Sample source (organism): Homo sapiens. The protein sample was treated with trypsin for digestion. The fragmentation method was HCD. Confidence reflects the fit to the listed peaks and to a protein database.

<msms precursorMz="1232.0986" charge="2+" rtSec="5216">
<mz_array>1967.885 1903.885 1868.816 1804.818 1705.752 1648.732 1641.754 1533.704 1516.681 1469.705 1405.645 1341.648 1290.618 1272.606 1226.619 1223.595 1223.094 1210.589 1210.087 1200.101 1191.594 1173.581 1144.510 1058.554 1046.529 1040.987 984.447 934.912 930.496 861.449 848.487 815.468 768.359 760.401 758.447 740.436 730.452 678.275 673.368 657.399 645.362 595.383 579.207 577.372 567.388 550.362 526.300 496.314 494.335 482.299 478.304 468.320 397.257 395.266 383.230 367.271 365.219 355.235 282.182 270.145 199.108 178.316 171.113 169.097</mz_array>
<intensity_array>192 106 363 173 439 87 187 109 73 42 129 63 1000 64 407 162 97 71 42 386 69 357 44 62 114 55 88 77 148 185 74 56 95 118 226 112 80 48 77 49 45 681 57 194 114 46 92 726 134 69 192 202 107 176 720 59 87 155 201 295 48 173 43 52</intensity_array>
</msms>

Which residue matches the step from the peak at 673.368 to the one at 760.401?
A gap of 87.033 fits serine (S), residue mass 87.032.

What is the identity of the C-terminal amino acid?
It is lysine (K).

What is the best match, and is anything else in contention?
TPALIVYGDQDPM(+15.99)GQTSFEHLK, 99%

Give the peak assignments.
169.097,int. PA
171.113,a2
199.108,b2
270.145,b3
282.182,int. PAL
355.235,a4
365.219,b4-H2O
383.230,b4
395.266,int. PALI
397.257,y3
468.320,a5
478.304,b5-H2O
494.335,int. PALIV
496.314,b5
526.300,y4
567.388,a6
577.372,b6-H2O
595.383,b6
657.399,int. PALIVY
673.368,y5
730.452,a7
740.436,b7-H2O
758.447,b7
760.401,y6
815.468,b8
861.449,y7
930.496,b9
934.912,y16^2+
984.447,y17^2+
1040.987,y18^2+
1046.529,y9
1058.554,b10
1173.581,b11
1200.101,prec-CH4SO^2+
1223.094,prec-H2O^2+
1223.595,prec-NH3^2+
1226.619,y11-CH4SO
1272.606,y11-H2O
1290.618,y11
1341.648,y12-CH4SO
1405.645,y12
1469.705,y13-CH4SO
1516.681,y13-NH3
1533.704,y13
1641.754,y15-CH4SO
1648.732,y14
1705.752,y15
1804.818,y16-CH4SO
1868.816,y16
1903.885,y17-CH4SO
1967.885,y17

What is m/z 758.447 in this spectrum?
The ion b7 gives the peak at m/z 758.447; it corresponds to the first 7 residues (TPALIVY), charge 1+.

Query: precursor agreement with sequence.
Using the theoretical m/z of 1232.0967, one obtains an error of +1.6 ppm.